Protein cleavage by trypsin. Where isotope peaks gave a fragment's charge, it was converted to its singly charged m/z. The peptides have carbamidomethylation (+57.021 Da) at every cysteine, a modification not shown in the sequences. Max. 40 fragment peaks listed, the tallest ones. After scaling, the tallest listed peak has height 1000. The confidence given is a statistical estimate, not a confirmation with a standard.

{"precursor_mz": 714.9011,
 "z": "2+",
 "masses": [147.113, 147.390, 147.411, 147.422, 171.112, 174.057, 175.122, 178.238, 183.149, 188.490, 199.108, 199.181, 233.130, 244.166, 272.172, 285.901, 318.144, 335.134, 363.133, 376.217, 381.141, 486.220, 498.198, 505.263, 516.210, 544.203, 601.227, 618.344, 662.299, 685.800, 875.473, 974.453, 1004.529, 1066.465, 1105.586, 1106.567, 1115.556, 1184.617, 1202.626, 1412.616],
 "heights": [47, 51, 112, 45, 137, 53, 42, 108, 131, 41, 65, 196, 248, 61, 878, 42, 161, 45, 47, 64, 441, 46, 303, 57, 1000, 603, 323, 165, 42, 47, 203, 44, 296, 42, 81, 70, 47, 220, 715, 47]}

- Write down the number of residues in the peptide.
  The peptide is 14 residues long.

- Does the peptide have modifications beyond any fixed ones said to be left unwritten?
  Nope.

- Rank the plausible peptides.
  LIPTESAVIEATGK
Reliability: 0.99

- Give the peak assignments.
  y1	147.113
a2	199.181
y4	376.217
internal PTESA	486.220
y5	505.263
y6	618.344
y9	875.473
y10	1004.529
y11	1105.586
y12-H2O	1184.617
y12	1202.626

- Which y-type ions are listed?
  y1, y4, y5, y6, y9, y10, y11 and y12.

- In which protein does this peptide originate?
  Intraflagellar transport protein 74 homolog (LOC113501819, A0A7E5WFG9, Trichoplusia ni), residues 517 to 530.

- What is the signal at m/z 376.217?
  The signal at m/z 376.217 corresponds to y4, namely the last 4 residues (ATGK), charge 1+.

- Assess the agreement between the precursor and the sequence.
  The computed m/z is 714.9009; the error is therefore +0.3 ppm.